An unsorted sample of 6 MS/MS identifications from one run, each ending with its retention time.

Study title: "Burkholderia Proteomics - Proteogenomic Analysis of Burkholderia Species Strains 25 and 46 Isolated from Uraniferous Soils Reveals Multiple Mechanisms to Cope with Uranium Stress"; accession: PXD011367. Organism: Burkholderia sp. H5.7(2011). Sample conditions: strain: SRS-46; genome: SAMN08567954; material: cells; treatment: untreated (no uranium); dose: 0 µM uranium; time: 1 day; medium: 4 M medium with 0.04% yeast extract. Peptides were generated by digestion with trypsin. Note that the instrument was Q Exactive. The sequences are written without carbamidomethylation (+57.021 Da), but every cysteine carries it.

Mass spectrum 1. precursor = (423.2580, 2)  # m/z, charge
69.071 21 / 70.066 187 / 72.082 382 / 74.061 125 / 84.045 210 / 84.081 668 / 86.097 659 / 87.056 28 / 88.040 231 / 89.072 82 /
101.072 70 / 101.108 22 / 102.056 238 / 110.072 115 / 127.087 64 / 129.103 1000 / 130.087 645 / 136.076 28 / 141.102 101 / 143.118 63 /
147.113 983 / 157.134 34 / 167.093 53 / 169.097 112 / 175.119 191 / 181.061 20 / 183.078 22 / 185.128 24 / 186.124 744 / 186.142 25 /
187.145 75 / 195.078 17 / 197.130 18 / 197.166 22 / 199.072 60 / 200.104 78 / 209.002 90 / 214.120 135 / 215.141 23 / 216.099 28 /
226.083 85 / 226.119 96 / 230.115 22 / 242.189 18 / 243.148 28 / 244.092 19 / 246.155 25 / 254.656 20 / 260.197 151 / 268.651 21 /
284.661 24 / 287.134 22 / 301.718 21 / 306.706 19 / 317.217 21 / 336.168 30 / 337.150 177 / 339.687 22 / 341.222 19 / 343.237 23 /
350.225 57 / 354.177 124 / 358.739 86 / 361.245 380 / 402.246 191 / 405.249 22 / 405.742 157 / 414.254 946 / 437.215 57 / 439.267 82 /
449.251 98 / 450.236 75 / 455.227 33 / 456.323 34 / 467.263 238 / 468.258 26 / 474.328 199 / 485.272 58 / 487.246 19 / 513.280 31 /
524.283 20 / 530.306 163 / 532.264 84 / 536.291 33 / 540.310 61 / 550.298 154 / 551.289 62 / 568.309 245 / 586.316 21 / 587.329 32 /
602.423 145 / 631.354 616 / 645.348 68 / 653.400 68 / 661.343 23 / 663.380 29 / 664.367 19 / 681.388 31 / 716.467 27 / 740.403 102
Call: ENKITIK (high)
Peak labels: 147.11 y1; 260.20 y2; 361.25 y3; 474.33 y4; 602.42 y5; 301.72 y5(2+); 716.47 y6; 358.74 y6(2+); 244.09 b2; 485.27 b4; 586.32 b5; 129.10 y1-H2O; 130.09 y1-NH3; 242.19 y2-H2O; 343.24 y3-H2O; 456.32 y4-H2O; 350.23 y6-NH3(2+); 226.08 b2-H2O; 354.18 b3-H2O; 467.26 b4-H2O; 568.31 b5-H2O; 284.66 b5-H2O(2+); 681.39 b6-H2O; 102.06 a1; 216.10 a2; 414.25 parent-H2O(2+); 187.15 int. IT-CO; 197.13 int. IT-H2O; 215.14 int. IT; 74.06 Imm-T; 84.05 Imm-E-H2O; 84.08 Imm-K-NH3; 86.10 Imm-L/I; 87.06 Imm-N; 101.11 Imm-K
Retention time: 18.6 min

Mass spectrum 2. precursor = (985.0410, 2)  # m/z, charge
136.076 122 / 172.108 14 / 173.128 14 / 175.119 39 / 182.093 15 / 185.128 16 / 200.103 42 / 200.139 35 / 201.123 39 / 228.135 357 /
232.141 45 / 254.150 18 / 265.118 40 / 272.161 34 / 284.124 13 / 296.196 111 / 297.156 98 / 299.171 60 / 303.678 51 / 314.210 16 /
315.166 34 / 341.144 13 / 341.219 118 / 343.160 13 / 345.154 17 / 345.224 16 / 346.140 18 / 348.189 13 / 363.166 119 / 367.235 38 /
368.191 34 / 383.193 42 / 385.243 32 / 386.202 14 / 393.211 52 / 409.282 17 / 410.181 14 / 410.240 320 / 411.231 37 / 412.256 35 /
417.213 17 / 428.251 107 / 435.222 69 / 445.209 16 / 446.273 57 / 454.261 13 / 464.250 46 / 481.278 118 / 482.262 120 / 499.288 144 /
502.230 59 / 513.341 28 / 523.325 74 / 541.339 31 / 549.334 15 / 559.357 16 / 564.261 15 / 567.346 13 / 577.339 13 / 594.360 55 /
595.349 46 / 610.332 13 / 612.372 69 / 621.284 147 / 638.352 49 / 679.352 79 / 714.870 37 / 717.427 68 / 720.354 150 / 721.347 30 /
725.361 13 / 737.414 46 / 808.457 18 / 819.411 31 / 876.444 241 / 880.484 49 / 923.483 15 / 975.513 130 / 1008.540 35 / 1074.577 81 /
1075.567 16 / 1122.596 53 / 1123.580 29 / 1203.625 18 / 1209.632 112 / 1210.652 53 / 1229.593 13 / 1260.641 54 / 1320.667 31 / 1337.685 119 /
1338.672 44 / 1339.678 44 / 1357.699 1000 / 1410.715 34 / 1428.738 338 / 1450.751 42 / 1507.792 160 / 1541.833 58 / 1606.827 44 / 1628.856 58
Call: INLSIAPGEVVGVVGESGSGK (high)
Peak labels: 348.19 y4; 435.22 y5; 564.26 y6; 621.28 y7; 720.35 y8; 876.44 y10; 975.51 y11; 1074.58 y12; 1203.63 y13; 1260.64 y14; 1357.70 y15; 679.35 y15(2+); 1428.74 y16; 714.87 y16(2+); 1541.83 y17; 1628.86 y18; 228.14 b2; 341.22 b3; 428.25 b4; 541.34 b5; 612.37 b6; 417.21 y5-H2O; 1339.68 y15-H2O; 1410.72 y16-H2O; 410.24 b4-H2O; 523.33 b5-H2O; 594.36 b6-H2O; 595.35 b6-NH3; 200.14 a2; 513.34 a5; 173.13 int. LS-CO; 185.13 int. IA; 201.12 int. LS; 254.15 int. SIA-H2O; 272.16 int. SIA; 284.12 int. PGE; 296.20 int. LSI-H2O; 297.16 int. NLS-H2O; 314.21 int. LSI; 315.17 int. NLS; 383.19 int. PGEV; 385.24 int. LSIA; 482.26 int. PGEVV
Probably co-isolated: QAYVGLDSDRFGTLTLGR/2 at m/z 985.02, with 175.12 y1; 200.10 b2; 232.14 y2; 345.22 y3; 363.17 b3; 446.27 y4; 559.36 y5; 717.43 y7; 1337.69 y12; 1507.79 y14
Retention time: 46.3 min

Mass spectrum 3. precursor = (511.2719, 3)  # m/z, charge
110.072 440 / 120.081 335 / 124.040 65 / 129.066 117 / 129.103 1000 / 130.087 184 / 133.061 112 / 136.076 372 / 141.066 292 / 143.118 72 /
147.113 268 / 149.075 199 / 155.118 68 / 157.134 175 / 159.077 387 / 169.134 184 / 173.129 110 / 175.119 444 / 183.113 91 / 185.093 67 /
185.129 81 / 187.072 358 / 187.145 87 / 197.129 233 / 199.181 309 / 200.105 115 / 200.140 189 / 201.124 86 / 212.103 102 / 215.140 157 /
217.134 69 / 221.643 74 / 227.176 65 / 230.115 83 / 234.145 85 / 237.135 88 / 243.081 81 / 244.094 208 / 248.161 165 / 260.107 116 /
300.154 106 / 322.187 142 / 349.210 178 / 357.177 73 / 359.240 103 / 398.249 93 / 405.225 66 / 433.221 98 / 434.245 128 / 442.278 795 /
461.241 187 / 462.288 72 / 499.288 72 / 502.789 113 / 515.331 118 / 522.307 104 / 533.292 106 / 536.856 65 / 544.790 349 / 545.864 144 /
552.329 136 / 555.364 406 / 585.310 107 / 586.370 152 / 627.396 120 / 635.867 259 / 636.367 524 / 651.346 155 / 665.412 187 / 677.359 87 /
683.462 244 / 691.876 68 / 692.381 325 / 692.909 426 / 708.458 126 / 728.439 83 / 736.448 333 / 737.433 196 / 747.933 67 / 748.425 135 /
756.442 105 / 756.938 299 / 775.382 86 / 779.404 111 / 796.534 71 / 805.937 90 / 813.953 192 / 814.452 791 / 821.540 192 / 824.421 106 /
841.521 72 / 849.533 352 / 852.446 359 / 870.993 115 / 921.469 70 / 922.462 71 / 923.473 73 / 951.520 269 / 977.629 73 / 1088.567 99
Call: MQAIHVDGAFLTTK (high)
Peak labels: 147.11 y1; 248.16 y2; 349.21 y3; 462.29 y4; 852.45 y8; 951.52 y9; 1088.57 y10; 544.79 y10(2+); 260.11 b2; 129.10 y1-H2O; 130.09 y1-NH3; 691.88 y13-H2O(2+); 243.08 b2-NH3; 110.07 Imm-H; 120.08 Imm-F
Retention time: 37.8 min

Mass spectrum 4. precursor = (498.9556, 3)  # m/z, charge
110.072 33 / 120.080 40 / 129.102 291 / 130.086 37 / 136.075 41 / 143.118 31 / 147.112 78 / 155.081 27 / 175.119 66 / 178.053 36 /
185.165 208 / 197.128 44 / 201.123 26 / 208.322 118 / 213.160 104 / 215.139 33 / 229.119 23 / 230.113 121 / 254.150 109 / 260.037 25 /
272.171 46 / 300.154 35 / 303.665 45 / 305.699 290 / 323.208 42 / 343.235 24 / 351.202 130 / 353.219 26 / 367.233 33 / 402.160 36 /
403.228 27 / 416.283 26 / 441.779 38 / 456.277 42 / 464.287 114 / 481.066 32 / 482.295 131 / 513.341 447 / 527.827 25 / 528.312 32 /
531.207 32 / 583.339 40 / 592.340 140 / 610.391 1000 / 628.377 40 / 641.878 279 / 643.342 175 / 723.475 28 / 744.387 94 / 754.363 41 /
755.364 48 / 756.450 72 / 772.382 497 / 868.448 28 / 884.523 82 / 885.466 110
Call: KLTQGDELPPGVLK (high)
Peak labels: 147.11 y1; 416.28 y4; 513.34 y5; 610.39 y6; 305.70 y6(2+); 723.48 y7; 343.24 b3; 528.31 b5; 643.34 b6; 772.38 b7; 885.47 b8; 129.10 y1-H2O; 130.09 y1-NH3; 754.36 b7-H2O; 755.36 b7-NH3; 868.45 b8-NH3; 744.39 a7; 155.08 int. PG; 185.17 int. VL-CO; 197.13 int. LT-H2O; 213.16 int. VL; 215.14 int. LT; 230.11 int. TQ; 254.15 int. PGV; 351.20 int. PPGV; 367.23 int. PGVL; 402.16 int. TQGD; 464.29 int. PPGVL
Retention time: 36.1 min

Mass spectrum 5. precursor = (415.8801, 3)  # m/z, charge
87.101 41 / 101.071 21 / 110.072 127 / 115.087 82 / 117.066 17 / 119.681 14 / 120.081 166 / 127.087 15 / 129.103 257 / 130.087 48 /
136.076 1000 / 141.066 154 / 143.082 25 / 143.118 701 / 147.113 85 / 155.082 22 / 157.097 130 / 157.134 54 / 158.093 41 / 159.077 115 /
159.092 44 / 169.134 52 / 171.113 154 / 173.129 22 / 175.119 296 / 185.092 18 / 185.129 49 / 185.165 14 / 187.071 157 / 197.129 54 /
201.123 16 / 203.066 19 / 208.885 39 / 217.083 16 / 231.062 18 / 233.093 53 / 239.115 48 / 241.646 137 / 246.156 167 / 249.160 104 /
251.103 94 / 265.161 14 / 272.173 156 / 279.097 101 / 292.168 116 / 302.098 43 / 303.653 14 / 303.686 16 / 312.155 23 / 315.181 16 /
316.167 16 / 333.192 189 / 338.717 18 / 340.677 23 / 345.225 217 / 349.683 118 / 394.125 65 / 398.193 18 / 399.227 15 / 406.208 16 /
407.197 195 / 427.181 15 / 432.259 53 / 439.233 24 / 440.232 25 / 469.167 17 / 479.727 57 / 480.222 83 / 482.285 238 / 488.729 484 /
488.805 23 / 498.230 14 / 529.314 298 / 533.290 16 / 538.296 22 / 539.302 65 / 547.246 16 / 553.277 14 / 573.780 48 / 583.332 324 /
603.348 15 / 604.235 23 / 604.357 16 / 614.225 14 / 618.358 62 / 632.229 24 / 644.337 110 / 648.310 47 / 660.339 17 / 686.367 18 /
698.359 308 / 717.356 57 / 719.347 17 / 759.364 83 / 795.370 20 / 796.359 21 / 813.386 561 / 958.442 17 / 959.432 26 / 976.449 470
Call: VGIYDDTHVAR (high)
Peak labels: 175.12 y1; 246.16 y2; 345.23 y3; 482.29 y4; 241.65 y4(2+); 583.33 y5; 292.17 y5(2+); 698.36 y6; 349.68 y6(2+); 813.39 y7; 407.20 y7(2+); 976.45 y8; 488.73 y8(2+); 573.78 y10(2+); 157.10 b2; 158.09 y1-NH3; 340.68 y6-H2O(2+); 795.37 y7-H2O; 796.36 y7-NH3; 398.19 y7-H2O(2+); 958.44 y8-H2O; 479.73 y8-H2O(2+); 129.10 a2; 143.12 int. GI-CO; 171.11 int. GI; 203.07 int. DD-CO; 217.08 int. DT; 231.06 int. DD; 239.12 int. TH; 251.10 int. YD-CO; 279.10 int. YD; 394.13 int. YDD; 469.17 int. DDTH; 110.07 Imm-H; 136.08 Imm-Y
Retention time: 27.0 min

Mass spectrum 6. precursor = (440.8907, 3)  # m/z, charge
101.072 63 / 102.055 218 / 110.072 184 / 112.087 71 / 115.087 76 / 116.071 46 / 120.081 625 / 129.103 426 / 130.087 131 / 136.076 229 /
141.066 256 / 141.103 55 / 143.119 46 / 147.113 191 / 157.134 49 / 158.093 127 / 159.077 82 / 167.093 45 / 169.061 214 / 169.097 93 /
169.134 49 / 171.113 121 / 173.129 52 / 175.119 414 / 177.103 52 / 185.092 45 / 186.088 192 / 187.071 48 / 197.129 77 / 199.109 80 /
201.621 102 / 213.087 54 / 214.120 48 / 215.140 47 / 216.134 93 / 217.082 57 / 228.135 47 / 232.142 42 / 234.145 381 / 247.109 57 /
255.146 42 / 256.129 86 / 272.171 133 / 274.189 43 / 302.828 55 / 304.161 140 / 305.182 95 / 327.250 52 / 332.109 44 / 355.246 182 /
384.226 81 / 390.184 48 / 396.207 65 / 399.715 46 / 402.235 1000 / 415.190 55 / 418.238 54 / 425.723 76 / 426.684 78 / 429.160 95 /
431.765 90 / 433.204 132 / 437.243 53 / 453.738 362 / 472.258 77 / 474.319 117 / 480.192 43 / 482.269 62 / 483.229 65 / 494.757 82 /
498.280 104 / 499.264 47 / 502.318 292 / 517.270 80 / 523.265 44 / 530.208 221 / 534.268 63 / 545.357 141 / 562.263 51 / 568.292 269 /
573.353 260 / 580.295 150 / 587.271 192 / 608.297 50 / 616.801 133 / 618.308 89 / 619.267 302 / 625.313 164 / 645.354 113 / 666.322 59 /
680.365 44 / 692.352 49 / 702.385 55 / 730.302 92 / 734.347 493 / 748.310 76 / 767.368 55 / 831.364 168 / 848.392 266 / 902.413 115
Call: RVVFAEGEEER (high)
Peak labels: 175.12 y1; 304.16 y2; 433.20 y3; 619.27 y5; 748.31 y6; 355.25 b3; 502.32 b4; 573.35 b5; 702.39 b6; 158.09 y1-NH3; 415.19 y3-H2O; 730.30 y6-H2O; 327.25 a3; 474.32 a4; 545.36 a5; 102.06 Imm-E; 112.09 Imm-R-NH3; 120.08 Imm-F
Retention time: 24.5 min